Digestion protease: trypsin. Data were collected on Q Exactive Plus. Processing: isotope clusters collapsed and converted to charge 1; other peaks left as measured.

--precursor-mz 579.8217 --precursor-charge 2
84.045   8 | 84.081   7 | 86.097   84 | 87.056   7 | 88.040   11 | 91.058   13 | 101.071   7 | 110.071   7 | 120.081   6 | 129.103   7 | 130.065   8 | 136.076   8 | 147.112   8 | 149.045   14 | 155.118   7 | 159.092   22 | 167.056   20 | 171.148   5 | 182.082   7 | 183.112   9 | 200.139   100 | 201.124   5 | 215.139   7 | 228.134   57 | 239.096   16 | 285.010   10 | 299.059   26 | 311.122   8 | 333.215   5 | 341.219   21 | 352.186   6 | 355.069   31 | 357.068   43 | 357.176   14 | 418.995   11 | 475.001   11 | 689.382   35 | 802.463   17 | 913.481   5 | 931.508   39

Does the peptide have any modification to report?
No reportable modification.

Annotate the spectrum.
84.045 E-H2O immonium; 84.081 K-NH3 immonium; 86.097 L/I immonium; 87.056 a1; 129.103 y1-H2O; 147.112 y1; 200.139 a2; 228.134 b2; 333.215 y3; 341.219 internal-IGGL; 357.176 b3; 689.382 y7; 802.463 y8; 931.508 y9

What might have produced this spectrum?
NIEIGGLESVK, 99%

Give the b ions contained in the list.
b2 and b3.